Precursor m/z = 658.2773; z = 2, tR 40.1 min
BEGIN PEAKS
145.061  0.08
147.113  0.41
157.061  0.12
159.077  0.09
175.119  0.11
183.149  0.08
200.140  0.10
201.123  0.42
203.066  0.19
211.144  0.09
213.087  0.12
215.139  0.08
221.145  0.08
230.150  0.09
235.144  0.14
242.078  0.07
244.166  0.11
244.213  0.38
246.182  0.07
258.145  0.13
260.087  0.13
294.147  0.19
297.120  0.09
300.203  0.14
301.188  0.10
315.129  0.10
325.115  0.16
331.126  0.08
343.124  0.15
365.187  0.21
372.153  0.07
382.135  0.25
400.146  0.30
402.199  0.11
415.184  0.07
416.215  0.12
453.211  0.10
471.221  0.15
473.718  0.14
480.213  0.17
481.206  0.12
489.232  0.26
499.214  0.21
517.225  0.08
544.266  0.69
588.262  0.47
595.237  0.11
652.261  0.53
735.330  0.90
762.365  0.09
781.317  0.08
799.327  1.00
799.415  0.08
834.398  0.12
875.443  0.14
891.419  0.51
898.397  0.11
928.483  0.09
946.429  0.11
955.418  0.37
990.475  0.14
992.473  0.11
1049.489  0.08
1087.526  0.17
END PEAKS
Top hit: SN[Deamidated]GTGVFGDDAM[Oxidation]K (99%)
Modified residues: deamidation on N2 and oxidation on M12; Formula: C53H82N14O23S; Precursor mass error: +0.2 ppm; Cleavages seen: 11 of 12; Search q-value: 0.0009; Residues whose order the peaks leave open: S1-N2
Assigned peaks:
* 147.113 = y1
* 203.066 = b2
* 230.150 = y2-CH4SO
* 242.078 = b3-H2O
* 258.145 = internal-TGV
* 260.087 = b3
* 294.147 = y2
* 301.188 = y3-CH4SO
* 331.126 = internal-N[Deamidated]GTG
* 343.124 = b4-H2O
* 365.187 = y3
* 400.146 = b5-H2O
* 416.215 = y4-CH4SO
* 480.213 = y4
* 489.232 = a6
* 499.214 = b6-H2O
* 517.225 = b6
* 588.262 = y6-CH4SO
* 595.237 = y5
* 652.261 = y6
* 735.330 = y7-CH4SO
* 781.317 = y7-H2O
* 799.327 = y7
* 834.398 = y8-CH4SO
* 891.419 = y9-CH4SO
* 898.397 = y8
* 955.418 = y9
* 992.473 = y10-CH4SO
* 1049.489 = y11-CH4SO

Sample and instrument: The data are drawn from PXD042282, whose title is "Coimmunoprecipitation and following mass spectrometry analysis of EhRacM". Organism of origin: Entamoeba histolytica HM-1:IMSS. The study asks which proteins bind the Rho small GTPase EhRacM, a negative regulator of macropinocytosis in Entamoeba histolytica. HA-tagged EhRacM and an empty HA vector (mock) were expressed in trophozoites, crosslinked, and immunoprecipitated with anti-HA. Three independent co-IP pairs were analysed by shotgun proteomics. Protease used: trypsin. Recorded on Orbitrap Fusion Lumos.